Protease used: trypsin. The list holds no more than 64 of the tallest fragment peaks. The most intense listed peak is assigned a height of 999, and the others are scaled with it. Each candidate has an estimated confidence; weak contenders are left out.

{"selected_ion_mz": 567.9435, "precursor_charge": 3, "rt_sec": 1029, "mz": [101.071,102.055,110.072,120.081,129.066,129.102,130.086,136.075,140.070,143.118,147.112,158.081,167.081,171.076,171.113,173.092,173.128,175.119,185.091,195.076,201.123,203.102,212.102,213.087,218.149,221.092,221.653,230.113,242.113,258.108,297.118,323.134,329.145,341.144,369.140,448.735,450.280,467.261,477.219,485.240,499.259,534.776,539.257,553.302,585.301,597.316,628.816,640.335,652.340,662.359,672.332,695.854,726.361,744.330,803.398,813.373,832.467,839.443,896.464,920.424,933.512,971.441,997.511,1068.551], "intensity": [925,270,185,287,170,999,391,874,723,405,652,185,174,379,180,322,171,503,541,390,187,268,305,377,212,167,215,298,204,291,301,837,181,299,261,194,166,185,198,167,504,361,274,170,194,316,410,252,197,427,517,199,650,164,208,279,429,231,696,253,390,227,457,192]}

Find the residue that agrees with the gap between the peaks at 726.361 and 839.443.
Gap: 113.082 | Match: leucine or isoleucine (L/I) | Residue mass: 113.084

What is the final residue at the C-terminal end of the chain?
Residue: lysine (K).

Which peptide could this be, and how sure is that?
DTQTSTATGIEM(+15.99)FRK
Reliability: 0.99

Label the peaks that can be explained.
129.102 is y1-H2O, 101.071 is Q immonium, 896.464 is y7, 147.112 is y1, 726.361 is y5, 499.259 is y8++, 997.511 is y8, 832.467 is y7-CH4SO, 662.359 is y5-CH4SO, 628.816 is y11++, 130.086 is y1-NH3, 933.512 is y8-CH4SO, 534.776 is y9++, 597.316 is y4, 212.102 is ATG-H2O internal, 230.113 is ATG internal, 120.081 is F immonium, 102.055 is E immonium, 839.443 is y6, 448.735 is y7++, 585.301 is y10++, 1068.551 is y9, 467.261 is y8-CH4SO++, 553.302 is y10-CH4SO++, 450.280 is y3

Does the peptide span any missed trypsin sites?
Cleavage did not occur after R14; the total is 1.

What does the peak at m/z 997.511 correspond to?
You are looking at y8 at m/z 997.511, which corresponds to the last 8 residues (TGIEMFRK), charge 1+.